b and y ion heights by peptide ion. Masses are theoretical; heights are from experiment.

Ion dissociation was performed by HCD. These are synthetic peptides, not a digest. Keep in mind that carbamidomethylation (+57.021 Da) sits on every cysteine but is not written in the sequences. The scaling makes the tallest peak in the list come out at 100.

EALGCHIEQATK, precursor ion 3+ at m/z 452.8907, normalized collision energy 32
147.113	18	y1
201.087	6	b2
248.160	16	y2
319.198	10	y3
371.193	2	b4
413.725	51	y7++
447.256	9	y4
493.740	20	y8++
522.251	100	y9++
576.299	26	y5
578.793	27	y10++
614.311	3	y11++
668.282	1	b6
689.383	29	y6
826.442	20	y7
910.409	1	b8
1043.494	2	y9

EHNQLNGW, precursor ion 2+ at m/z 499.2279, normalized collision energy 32
205.097	100	y1
262.119	73	y2
267.109	60	b2
381.152	38	b3
509.210	64	b4
622.294	35	b5
736.337	18	b6

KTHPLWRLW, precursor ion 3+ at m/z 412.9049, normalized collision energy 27
184.108	2	b3++
205.097	6	y1
289.176	1	b5++
318.181	1	y2
367.209	14	b3
435.753	50	y6++
464.262	2	b4
474.282	10	y3
504.282	3	y7++
554.806	12	y8++
660.362	100	y4
773.446	28	y5
870.498	39	y6

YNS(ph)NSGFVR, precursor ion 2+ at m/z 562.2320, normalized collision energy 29
175.119	95	y1
274.187	40	y2
278.114	98	b2
421.256	24	y3
478.277	100	y4
480.700	28	y8++
565.309	81	y5
679.352	67	y6
846.351	84	y7
960.393	32	y8

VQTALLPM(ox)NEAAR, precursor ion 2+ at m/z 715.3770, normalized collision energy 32
175.119	8	y1
228.134	43	b2
317.193	5	y3
329.182	12	b3
400.219	7	b4
402.687	12	y7++
446.236	3	y4
459.229	5	y8++
513.303	7	b5
560.279	4	y5
626.387	3	b6
707.314	3	y6
804.367	100	y7
917.451	34	y8
1030.535	24	y9
1101.572	14	y10
1202.620	42	y11

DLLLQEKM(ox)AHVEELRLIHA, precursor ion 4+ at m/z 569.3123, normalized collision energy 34
227.114	32	y2
229.118	100	b2
340.198	5	y3
342.202	36	b3
361.737	26	y6++
406.231	3	y10+++
426.259	2	y7++
453.282	3	y4
455.286	6	b4
490.780	4	y8++
494.263	2	b8++
521.621	7	y13+++
540.314	15	y9++
564.635	8	y14+++
583.345	3	b5
607.321	18	y15+++
607.989	11	b15+++
608.844	9	y10++
644.362	10	y11++
645.016	55	y16+++
645.684	35	b16+++
682.710	33	y17+++
683.378	32	b17+++
712.366	3	b12++
717.880	8	y12++
722.467	3	y6
781.927	8	y13++
846.448	13	y14++
851.510	3	y7
910.478	12	y15++
911.480	5	b15++
980.552	9	y8
1079.621	5	y9

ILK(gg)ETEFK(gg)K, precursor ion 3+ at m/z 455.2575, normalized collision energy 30
147.113	29	y1
227.175	42	b2
235.160	4	b3++
268.663	8	y3++
299.682	5	b4++
333.184	4	y4++
350.205	2	b5++
383.708	2	y5++
389.251	52	y2
414.727	2	b6++
469.313	19	b3
536.319	100	y3
569.299	89	y7++
598.356	13	b4
609.330	4	b8++
625.841	61	y8++
665.362	35	y4
699.404	5	b5
766.409	49	y5
828.446	7	b6
895.452	40	y6
1137.590	2	y7

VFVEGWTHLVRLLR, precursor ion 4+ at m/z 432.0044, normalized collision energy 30
159.090	5	immonium W
175.119	9	y1
247.144	16	b2
302.871	1	y7+++
328.732	2	y5++
385.274	6	y6++
417.588	3	y10+++
453.803	13	y7++
493.625	2	y12+++
504.327	21	y8++
597.367	9	y9++
625.878	92	y10++
690.399	100	y11++
739.933	11	y12++

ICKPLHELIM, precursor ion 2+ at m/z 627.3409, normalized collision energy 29
150.058	13	y1
263.142	22	y2
274.122	49	b2
375.210	2	b6++
376.226	2	y3
402.217	3	b3
439.731	58	b7++
496.273	100	b8++
552.815	41	b9++
570.799	11	y9++
612.354	3	b5
642.328	9	y5
749.413	7	b6
852.465	25	y7
878.455	24	b7
980.560	32	y8
991.539	37	b8
1104.623	8	b9
1140.590	7	y9

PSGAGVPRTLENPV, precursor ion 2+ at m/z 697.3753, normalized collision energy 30
185.092	11	b2
215.139	100	y2
242.114	9	b3
313.151	9	b4
329.182	8	y3
370.172	9	b5
469.241	18	b6
533.288	5	b11++
590.309	17	b12++
638.836	8	b13++
823.442	1	b9
925.510	43	y8
936.526	4	b10
1024.579	3	y9
1065.569	15	b11
1081.600	17	y10
1152.637	5	y11
1179.612	39	b12
1209.659	15	y12
1296.691	15	y13